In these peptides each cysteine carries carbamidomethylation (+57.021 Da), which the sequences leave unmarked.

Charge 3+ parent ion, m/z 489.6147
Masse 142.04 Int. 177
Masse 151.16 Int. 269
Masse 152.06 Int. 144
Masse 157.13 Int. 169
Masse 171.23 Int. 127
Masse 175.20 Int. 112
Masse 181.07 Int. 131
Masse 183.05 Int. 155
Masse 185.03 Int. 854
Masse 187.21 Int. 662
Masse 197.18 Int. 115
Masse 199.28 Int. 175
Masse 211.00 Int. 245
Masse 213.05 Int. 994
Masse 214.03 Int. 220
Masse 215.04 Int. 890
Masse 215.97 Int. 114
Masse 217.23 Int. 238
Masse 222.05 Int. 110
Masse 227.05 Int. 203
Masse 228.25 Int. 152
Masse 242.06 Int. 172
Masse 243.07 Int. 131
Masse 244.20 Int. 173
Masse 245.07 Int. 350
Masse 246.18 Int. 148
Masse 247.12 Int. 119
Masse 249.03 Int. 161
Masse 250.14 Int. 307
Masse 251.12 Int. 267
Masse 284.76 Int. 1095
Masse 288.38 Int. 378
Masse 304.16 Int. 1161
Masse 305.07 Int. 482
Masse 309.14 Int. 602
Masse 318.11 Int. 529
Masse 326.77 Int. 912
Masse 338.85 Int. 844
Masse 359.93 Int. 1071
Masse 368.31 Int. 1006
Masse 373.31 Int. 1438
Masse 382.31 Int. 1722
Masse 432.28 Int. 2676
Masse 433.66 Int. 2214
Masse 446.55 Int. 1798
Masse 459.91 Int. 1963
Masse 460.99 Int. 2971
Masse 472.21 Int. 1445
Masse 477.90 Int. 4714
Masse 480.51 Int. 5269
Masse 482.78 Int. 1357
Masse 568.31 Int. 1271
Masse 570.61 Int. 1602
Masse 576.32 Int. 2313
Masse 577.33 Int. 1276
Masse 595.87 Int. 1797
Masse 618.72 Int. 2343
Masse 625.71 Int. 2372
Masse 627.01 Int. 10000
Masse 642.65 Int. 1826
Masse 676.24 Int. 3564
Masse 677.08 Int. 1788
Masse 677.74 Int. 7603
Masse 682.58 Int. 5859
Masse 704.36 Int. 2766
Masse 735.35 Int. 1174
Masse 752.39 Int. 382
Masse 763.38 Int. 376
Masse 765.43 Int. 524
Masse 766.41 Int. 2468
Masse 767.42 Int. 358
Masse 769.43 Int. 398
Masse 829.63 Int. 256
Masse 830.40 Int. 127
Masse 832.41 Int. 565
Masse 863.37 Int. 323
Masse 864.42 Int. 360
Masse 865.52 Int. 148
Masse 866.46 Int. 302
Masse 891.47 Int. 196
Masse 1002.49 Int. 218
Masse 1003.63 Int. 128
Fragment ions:
- 151.16: y1 +K[Label:2H(4)]
- 250.14: y2 +V
- 576.32: y4 +YY
- 704.36: y5 +Q
- 832.41: y6 +Q
- 1002.49: y8 +GL
- 570.61: y9++ +H
- 627.01: y10++ +L
- 677.74: y11++ +T
- 215.04: b2 +LT
- 318.11: b6++
- 763.38: b7 +Q
- 382.31: b7++
- 446.55: b8++ +Q
- 309.14: b6-H2O++
- 373.31: b7-H2O++
- 187.21: a2
- 1003.63: y8 M+1
Likeliest peptide: LTLHGLQQYYVK[Label:2H(4)]
Match confidence: high
Competing matches: none close
Bonds covered: 9 of 11
Precursor neutral mass: 1465.822 Da

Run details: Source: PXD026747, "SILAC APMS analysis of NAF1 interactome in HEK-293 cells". The sample was sourced from Homo sapiens. The sample: strain: Flp-In T-REx 293; material: cells; time: 3 h induction. Digestion protease: trypsin. The experiment used LTQ Orbitrap Elite as its mass spectrometer. Low-resolution MS/MS; allow 0.5 m/z on fragment masses.